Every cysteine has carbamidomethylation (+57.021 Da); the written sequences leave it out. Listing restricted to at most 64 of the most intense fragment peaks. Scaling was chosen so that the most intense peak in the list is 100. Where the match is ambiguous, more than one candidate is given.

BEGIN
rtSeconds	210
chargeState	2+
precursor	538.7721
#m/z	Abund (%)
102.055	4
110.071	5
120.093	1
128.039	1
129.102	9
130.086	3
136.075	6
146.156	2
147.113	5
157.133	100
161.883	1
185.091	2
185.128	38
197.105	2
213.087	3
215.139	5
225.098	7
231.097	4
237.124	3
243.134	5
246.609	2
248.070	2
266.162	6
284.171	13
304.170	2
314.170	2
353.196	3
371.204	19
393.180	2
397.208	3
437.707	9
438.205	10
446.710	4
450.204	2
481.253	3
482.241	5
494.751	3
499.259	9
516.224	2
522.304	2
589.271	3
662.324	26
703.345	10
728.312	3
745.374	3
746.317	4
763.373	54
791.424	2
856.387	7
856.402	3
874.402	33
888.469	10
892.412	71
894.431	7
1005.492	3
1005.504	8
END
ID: ALETYQSHK
Chance of being right: 0.99
Mods: none | Molecular formula: C47H73N13O16 | Precursor error: -0.2 ppm | Share of listed intensity explained: 85% | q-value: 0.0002 | Precursor neutral mass: 1075.530 Da
Peaks accounted for: Imm-E (102.06), Imm-H (110.07), y1-18 (129.10), y1-17 (130.09), Imm-Y (136.08), y1 (147.11), a2 (157.13), b2 (185.13), int SH-28 (197.11), int ET-18 (213.09), int LE-28 (215.14), int SH (225.10), int ET (231.10), int LE (243.13), y2-18 (266.16), y2 (284.17), b3 (314.17), y3-18 (353.20), y3 (371.20), b4-18 (397.21), y7-18^2 (437.71), y7-18^2 iso1 (438.21), y7^2 (446.71), y4-18 (481.25), y4-17 (482.24), y4 (499.26), y5 (662.32), y6 (763.37), y7-18 (874.40), y7 (892.41), y8 (1005.50)

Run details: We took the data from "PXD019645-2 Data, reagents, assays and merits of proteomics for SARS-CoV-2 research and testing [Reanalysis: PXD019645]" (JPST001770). Cell line proteomes, deep-scale with peptide fractionation; LC-MS/MS on an Orbitrap Fusion Lumos; reanalysed with MaxQuant. Cleavage enzyme: trypsin. The mass spectrometer was Orbitrap Fusion Lumos.